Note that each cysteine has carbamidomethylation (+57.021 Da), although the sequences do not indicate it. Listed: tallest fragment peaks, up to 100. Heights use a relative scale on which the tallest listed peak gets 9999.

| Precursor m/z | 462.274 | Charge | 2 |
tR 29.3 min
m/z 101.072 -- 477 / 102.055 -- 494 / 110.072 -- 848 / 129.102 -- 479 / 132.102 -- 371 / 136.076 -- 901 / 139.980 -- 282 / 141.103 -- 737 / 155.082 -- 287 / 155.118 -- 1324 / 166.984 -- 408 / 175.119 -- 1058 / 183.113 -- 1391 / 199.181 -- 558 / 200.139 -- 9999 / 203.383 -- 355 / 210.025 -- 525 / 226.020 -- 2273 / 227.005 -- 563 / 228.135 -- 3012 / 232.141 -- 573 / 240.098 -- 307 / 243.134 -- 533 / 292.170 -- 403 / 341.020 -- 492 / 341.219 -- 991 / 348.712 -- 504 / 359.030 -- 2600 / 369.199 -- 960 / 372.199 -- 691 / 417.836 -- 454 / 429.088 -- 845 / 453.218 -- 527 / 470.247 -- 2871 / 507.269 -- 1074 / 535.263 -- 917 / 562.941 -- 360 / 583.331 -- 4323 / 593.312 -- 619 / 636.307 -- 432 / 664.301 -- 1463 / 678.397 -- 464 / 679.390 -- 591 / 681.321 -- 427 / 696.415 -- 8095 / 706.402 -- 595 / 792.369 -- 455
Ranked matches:
  NILLTHGR (confident, 99%)
PTMs: none
Monoisotopic mass: 922.5348 Da
Cleavages seen: 6 of 7
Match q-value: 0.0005
Observed mass: 922.533 Da
Order not shown by the fragments: N1-I2
What each peak is:
ion	m/z
a_2	200.139
y_6	696.415
y_5	583.331
b_2	228.135
y_4	470.247
y_1	175.119
b_3	341.219
y_3	369.199
immonium H	110.072
y_6-NH3	679.390
y_2	232.141
y_4-NH3	453.218
y_6++	348.712
y_5++	292.170

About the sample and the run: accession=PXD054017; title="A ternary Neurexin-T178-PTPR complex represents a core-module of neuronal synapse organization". Species in the dataset: Mus musculus and Rattus norvegicus. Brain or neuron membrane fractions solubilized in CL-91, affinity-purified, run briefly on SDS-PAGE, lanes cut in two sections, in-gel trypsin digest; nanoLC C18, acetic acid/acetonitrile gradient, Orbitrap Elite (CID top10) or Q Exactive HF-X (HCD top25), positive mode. Conditions of this sample: genotype: T178B knockdown (shRNA); treatment: affinity purification with anti-PTPRS; method: Q Exactive HF-X, HCD top25. The peptides result from digestion with trypsin.